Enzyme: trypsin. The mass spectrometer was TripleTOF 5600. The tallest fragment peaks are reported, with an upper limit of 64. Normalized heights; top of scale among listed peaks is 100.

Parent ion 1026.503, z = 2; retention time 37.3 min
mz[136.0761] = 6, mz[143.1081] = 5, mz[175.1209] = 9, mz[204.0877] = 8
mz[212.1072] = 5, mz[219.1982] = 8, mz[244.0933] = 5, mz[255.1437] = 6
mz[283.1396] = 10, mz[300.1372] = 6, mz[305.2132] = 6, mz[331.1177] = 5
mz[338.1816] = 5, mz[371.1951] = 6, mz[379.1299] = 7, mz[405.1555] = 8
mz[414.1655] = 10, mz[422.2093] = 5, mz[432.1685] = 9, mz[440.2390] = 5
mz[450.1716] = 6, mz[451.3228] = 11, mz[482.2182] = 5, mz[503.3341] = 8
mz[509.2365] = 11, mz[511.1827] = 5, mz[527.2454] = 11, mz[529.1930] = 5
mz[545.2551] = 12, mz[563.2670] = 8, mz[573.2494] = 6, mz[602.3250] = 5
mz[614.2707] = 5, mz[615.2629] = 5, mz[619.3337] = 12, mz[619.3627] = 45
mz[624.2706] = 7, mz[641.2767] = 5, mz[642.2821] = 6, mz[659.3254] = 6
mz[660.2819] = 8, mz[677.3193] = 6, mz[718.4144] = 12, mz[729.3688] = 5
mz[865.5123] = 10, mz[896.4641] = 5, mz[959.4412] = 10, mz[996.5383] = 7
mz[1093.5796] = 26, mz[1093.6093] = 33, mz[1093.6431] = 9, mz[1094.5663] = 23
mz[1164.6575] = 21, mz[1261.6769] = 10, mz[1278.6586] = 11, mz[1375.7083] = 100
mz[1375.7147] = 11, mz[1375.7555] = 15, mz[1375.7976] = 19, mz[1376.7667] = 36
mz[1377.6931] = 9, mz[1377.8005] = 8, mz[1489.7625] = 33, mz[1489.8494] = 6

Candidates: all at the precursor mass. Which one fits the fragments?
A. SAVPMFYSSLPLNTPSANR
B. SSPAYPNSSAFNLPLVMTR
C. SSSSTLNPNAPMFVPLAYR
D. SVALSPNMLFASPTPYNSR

Best fit: C

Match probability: 0.99
Peak identities:
619.36 → y5+
1489.76 → y13+
1093.58 → y9+
545.26 → b6-H2O+
718.41 → y6+
1278.66 → y11+
1375.71 → y12+
283.14 → internal-PNA
959.44 → b10+
432.17 → b5-H2O+
175.12 → y1+
660.28 → b7-NH3+
563.27 → b6+
996.54 → y8+
136.08 → Y immonium
677.32 → b7+
300.14 → internal-APM
338.18 → y2+
244.09 → b3-H2O+
602.33 → y5-NH3+